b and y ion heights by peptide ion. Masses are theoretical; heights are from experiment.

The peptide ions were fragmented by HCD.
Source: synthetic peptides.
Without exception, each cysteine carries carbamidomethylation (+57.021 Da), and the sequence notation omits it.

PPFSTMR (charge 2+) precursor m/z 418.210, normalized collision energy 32
175.1190;25 y1 / 195.1128;2 b2 / 306.1594;2 y2 / 342.1812;1 b3 / 369.6838;33 y6++ /
407.2071;7 y3 / 494.2391;59 y4 / 641.3076;68 y5 / 738.3604;100 y6

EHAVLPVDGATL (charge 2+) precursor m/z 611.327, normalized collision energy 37
132.1019;26 y1 / 233.1496;60 y2 / 267.1088;49 b2 / 324.1792;34 b6++ / 338.1459;62 b3 /
373.7134;3 b7++ / 431.2269;5 b8++ / 437.2143;66 b4 / 459.7376;5 b9++ / 550.2984;100 b5 /
647.3511;10 b6 / 672.3563;5 y7 / 746.4196;10 b7 / 861.4465;4 b8 / 918.4680;19 b9 /
989.5051;9 b10

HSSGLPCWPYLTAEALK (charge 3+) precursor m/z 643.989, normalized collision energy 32
147.1128;7 y1 / 225.0982;10 b2 / 260.1969;5 y2 / 290.1479;11 b6++ / 312.1302;2 b3 /
331.2340;7 y3 / 369.1517;5 b4 / 370.1632;3 b7++ / 460.2766;9 y4 / 463.2029;1 b8++ /
482.2358;100 b5 / 503.2844;32 y9++ / 511.7293;1 b9++ / 531.3137;12 y5 / 579.2885;8 b6 /
596.3240;7 y10++ / 632.3614;30 y6 / 676.3394;4 y11++ / 739.3192;73 b7 / 908.5088;24 y8 /
925.3985;21 b8 / 1005.5615;89 y9 / 1191.6409;6 y10

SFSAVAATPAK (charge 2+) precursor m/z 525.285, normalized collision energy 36
147.1128;12 y1 / 218.1499;8 y2 / 235.1077;36 b2 / 315.2027;100 y3 / 322.1397;11 b3 /
393.1768;3 b4 / 416.2504;21 y4 / 487.2875;12 y5 / 492.2453;1 b5 / 558.3246;36 y6 /
563.2824;1 b6 / 657.3930;20 y7 / 728.4301;10 y8 / 815.4622;28 y9 / 962.5306;1 y10

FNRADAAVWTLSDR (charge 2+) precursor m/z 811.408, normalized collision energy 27
175.1190;82 y1 / 262.1186;10 b2 / 377.1779;6 y3 / 418.2197;16 b3 / 591.3097;9 y5 /
604.2838;100 b5 / 675.3209;7 b6 / 680.8521;11 y12++ / 737.8735;7 y13++ / 777.3890;19 y6 /
845.4265;20 b8 / 876.4574;11 y7 / 947.4945;9 y8 / 1018.5316;92 y9 / 1031.5057;13 b9 /
1204.5957;31 y11 / 1245.6375;17 b11 / 1447.6964;80 b13

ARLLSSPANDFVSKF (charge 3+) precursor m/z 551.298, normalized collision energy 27
166.0863;18 y1 / 227.6604;1 b4++ / 228.1455;2 b2 / 240.6445;1 y4++ / 271.1765;1 b5++ /
294.1812;16 y2 / 314.1787;4 y5++ / 314.6925;4 b6++ / 341.2296;2 b3 / 363.2189;16 b7++ /
371.6921;1 y6++ / 381.2133;36 y3 / 398.7374;7 b8++ / 428.7136;5 y7++ / 454.3136;14 b4 /
455.7589;4 b9++ / 480.2816;35 y4 / 512.7585;48 y9++ / 513.2723;35 b10++ / 541.3456;16 b5 /
556.2745;3 y10++ / 586.8066;5 b11++ / 627.3501;25 y5 / 628.3777;100 b6 / 636.3408;2 b12++ /
679.8568;1 b13++ / 742.3770;17 y6 / 743.9042;1 b14++ / 796.4676;26 b8 / 856.4199;24 y7 /
927.4570;7 y8 / 1024.5098;5 y9 / 1025.5375;12 b10 / 1172.6058;3 b11 / 1198.5739;1 y11 /
1271.6743;3 b12 / 1358.7063;1 b13

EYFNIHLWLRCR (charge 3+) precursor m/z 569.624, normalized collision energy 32
175.1190;7 y1 / 293.1132;8 b2 / 335.1496;2 y2 / 395.7107;7 y5++ / 452.2527;21 y6++ /
520.7822;76 y7++ / 577.3242;35 y8++ / 634.3456;73 y9++ / 707.8799;100 y10++ / 789.4116;14 y11++

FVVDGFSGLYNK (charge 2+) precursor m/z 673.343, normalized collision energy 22
147.1128;8 y1 / 247.1441;100 b2 / 261.1557;14 y2 / 346.2125;17 b3 / 424.2191;10 y3 /
461.2395;13 b4 / 518.2609;6 b5 / 550.2745;26 y10++ / 594.3246;8 y5 / 599.8088;4 y11++ /
665.3293;10 b6 / 681.3566;17 y6 / 828.4250;8 y7 / 885.4465;27 y8 / 922.4669;4 b9 /
1000.4734;45 y9 / 1099.5419;80 y10

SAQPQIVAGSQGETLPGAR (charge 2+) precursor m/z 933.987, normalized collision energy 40
159.0764;12 b2 / 175.1190;54 y1 / 287.1350;8 b3 / 400.2303;73 y4 / 513.3143;13 y5 /
614.3621;22 y6 / 800.4261;21 y8 / 928.4847;9 y9 / 1015.5167;17 y10 / 1072.5382;68 y11 /
1143.5753;100 y12 / 1242.6437;72 y13 / 1355.7278;11 y14

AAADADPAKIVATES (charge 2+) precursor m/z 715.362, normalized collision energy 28
106.0499;14 y1 / 143.0815;89 b2 / 214.1186;52 b3 / 235.0925;58 y2 / 329.1456;100 b4 /
336.1401;58 y3 / 400.1827;50 b5 / 406.2009;6 b9++ / 407.1772;26 y4 / 458.2609;3 y9++ /
462.7429;27 b10++ / 506.2457;12 y5 / 512.2771;37 b11++ / 515.2096;93 b6 / 547.7957;22 b12++ /
598.3195;18 b13++ / 612.2624;4 b7 / 619.3297;2 y6 / 662.8408;5 b14++ / 683.2995;23 b8 /
747.4247;7 y7 / 811.3945;31 b9 / 818.4618;4 y8 / 915.5146;83 y9 / 924.4785;82 b10 /
1023.5469;98 b11 / 1030.5415;26 y10 / 1094.5841;74 b12 / 1101.5786;14 y11 / 1195.6317;26 b13 /
1216.6056;15 y12 / 1287.6427;6 y13 / 1324.6743;2 b14

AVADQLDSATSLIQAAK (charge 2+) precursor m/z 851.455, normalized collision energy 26
147.1128;8 y1 / 171.1128;22 b2 / 218.1499;11 y2 / 242.1499;13 b3 / 289.1870;19 y3 /
357.1768;19 b4 / 417.2456;29 y4 / 485.2354;21 b5 / 530.3297;20 y5 / 598.3195;26 b6 /
609.3405;1 y12++ / 643.4138;9 y6 / 673.3698;5 y13++ / 713.3464;14 b7 / 730.4457;24 y7 /
730.8832;6 y14++ / 766.4017;10 y15++ / 800.3785;6 b8 / 815.9360;2 y16++ / 831.4935;46 y8 /
871.4156;9 b9 / 902.5306;27 y9 / 972.4633;4 b10 / 989.5626;44 y10 / 1059.4952;2 b11 /
1104.5895;100 y11 / 1172.5793;3 b12 / 1217.6736;49 y12 / 1285.6635;5 b13 / 1345.7322;10 y13 /
1413.7220;2 b14 / 1460.7592;8 y14 / 1484.7592;2 b15 / 1531.7963;8 y15

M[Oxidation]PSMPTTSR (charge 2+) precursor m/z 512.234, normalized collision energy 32
175.1190;15 y1 / 245.0954;28 b2 / 281.1532;23 y5++ / 332.1275;11 b3 / 561.2991;100 y5 /
692.3396;41 y6 / 779.3716;45 y7 / 876.4244;28 y8

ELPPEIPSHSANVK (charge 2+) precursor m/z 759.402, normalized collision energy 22
147.1128;1 y1 / 243.1339;2 b2 / 340.1867;1 b3 / 437.2395;1 b4 / 566.2820;1 b5 /
589.8118;1 y11++ / 638.3383;100 y12++ / 679.3661;2 b6 / 694.8802;1 y13++ / 839.4370;6 y8 /
952.5211;1 y9 / 1178.6165;4 y11 / 1275.6692;2 y12

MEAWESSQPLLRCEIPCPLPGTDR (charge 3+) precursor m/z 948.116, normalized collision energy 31
175.1190;28 y1 / 261.0904;68 b2 / 332.1275;62 b3 / 458.2213;5 y8++ / 506.7477;13 y9++ /
518.2068;10 b4 / 545.2678;32 y5 / 647.2494;9 b5 / 658.3519;2 y6 / 755.4046;50 y7 /
785.8769;13 y13++ / 842.4189;6 y14++ / 898.9609;3 y15++ / 915.4353;9 y8 / 947.4873;70 y16++ /
1011.5166;12 y17++ / 1012.4880;100 y9 / 1055.0326;28 y18++ / 1098.5486;76 y19++ / 1125.5721;10 y10 /
1163.0699;63 y20++ / 1254.6147;3 y11 / 1256.1096;32 y21++ / 1291.6282;28 y22++ / 1356.1494;4 y23++ /
1414.6454;4 y12 / 1570.7465;2 y13 / 1717.7672;6 b14 / 1830.8513;5 b15